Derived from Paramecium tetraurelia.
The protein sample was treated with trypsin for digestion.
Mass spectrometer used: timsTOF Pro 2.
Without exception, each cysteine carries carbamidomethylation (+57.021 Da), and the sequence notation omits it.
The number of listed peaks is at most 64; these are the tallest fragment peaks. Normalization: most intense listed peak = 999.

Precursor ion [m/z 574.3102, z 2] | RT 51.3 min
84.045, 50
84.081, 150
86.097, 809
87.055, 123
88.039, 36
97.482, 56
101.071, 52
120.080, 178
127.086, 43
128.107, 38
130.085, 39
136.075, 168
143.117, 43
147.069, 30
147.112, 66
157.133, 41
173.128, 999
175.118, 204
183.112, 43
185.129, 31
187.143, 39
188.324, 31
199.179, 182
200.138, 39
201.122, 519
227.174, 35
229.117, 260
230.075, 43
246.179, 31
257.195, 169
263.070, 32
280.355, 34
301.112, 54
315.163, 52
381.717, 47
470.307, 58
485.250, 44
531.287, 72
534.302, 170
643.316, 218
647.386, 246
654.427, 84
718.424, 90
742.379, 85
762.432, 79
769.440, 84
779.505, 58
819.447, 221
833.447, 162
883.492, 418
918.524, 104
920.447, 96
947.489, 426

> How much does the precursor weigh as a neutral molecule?
Subtract 1.00728 from the m/z and multiply the result by 2: 1146.606 Da.

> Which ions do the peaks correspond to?
y1 +R (175.118) | y4 +M[+15.9949]IV (534.302) | y5 +I (647.386) | y6 +A (718.424) | y7 +D (833.447) | y8 +N (947.489) | b2 +SL (201.122) | b3 +N (315.163) | y4-CH4SO (470.307) | y6-CH4SO (654.427) | y8-CH4SO (883.492) | b2-H2O (183.112) | a2 (173.128) | internal AI-CO (157.133) | internal AI (185.129) | internal ND (230.075) | internal NDA (301.112) | immonium L/I (86.097) | immonium N (87.055) | immonium D (88.039)

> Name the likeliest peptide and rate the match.
1) SLNDAIM[+15.9949]IVR: 99%

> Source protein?
T-complex protein 1 subunit eta (GSPATT00003544001, A0E5W4), residues 391 to 400; number of other genes with the same peptide: 2.